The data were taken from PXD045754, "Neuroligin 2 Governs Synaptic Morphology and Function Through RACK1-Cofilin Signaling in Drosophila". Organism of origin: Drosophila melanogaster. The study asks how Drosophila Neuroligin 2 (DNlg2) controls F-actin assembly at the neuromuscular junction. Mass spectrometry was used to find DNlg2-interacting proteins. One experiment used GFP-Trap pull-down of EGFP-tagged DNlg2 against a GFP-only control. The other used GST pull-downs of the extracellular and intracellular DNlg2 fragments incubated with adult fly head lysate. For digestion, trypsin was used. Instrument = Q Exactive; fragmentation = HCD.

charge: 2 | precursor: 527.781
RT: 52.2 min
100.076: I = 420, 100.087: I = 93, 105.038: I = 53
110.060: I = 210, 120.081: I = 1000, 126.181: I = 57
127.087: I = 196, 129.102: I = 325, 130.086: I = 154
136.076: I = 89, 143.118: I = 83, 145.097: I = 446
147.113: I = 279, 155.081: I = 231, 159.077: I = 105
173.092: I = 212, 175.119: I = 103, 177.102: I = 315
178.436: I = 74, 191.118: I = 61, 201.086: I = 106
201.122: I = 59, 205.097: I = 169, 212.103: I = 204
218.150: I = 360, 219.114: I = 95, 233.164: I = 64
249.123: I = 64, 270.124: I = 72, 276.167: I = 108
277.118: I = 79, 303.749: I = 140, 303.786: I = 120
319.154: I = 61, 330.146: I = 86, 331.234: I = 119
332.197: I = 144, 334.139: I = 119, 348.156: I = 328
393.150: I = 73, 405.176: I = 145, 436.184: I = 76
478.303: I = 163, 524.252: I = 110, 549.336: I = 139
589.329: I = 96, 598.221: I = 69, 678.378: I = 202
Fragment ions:
- y_1 +K, 147.113
- y_2 +A, 218.150
- y_3 +L, 331.234
- y_4 +F, 478.303
- y_5 +A, 549.336
- y_6 +E, 678.378
- b_2 +AT, 173.092
- y_1-H2O, 129.102
- y_1-NH3, 130.086
- y_2-NH3, 201.122
- b_2-H2O, 155.081
- b_3-H2O, 212.103
- a_2, 145.097
- TG internal, 159.077
- GF-CO internal, 177.102
- AF-CO internal, 191.118
- EA internal, 201.086
- GF internal, 205.097
- AF internal, 219.114
- FE-CO internal, 249.123
- FE internal, 277.118
- FEA-H2O internal, 330.146
- AFL internal, 332.197
- GFE internal, 334.139
- FEA internal, 348.156
- GFEA internal, 405.176
- F immonium, 120.081
Leading candidate: ATGFEAFLAK
Conf.: almost certain
Explained intensity: 71%; Bonds covered: 7 of 9; Organism: Drosophila melanogaster; Measured neutral mass: 1053.547 Da